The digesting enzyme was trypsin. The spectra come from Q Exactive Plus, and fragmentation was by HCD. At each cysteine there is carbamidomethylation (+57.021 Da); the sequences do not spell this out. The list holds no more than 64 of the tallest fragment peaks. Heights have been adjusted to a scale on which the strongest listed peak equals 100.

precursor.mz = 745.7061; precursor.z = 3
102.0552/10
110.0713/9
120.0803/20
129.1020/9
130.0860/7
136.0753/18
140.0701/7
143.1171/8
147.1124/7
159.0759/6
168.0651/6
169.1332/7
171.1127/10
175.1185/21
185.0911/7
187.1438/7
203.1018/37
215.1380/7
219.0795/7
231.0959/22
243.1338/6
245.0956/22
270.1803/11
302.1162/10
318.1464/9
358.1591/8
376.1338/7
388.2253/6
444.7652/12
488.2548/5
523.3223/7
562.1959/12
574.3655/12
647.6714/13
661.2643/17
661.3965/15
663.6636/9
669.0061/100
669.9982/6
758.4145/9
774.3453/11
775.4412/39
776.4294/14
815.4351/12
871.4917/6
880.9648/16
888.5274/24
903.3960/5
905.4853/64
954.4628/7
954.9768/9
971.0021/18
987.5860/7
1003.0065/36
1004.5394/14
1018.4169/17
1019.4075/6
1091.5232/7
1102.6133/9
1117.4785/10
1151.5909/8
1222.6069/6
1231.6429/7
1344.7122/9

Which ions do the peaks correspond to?
175.1185 → y1+
574.3655 → y5+
661.3965 → y6+
775.4412 → y7+
388.2253 → y7++
888.5274 → y8+
444.7652 → y8++
987.5860 → y9+
1102.6133 → y10+
1231.6429 → y11+
815.4351 → y15++
880.9648 → y16++
1003.0065 → y18++
669.0061 → y18+++
231.0959 → b2+
758.4145 → y7-NH3+
871.4917 → y8-NH3+
971.0021 → y18-CH4SO++
203.1018 → a2+
358.1591 → internal LED
376.1338 → internal PM(+15.99)M
562.1959 → internal PM(+15.99)MGE
661.2643 → internal PM(+15.99)MGEV
102.0552 → imm E

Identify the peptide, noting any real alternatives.
TEPM(+15.99)MGEVLEDVLNSGTIKR 95%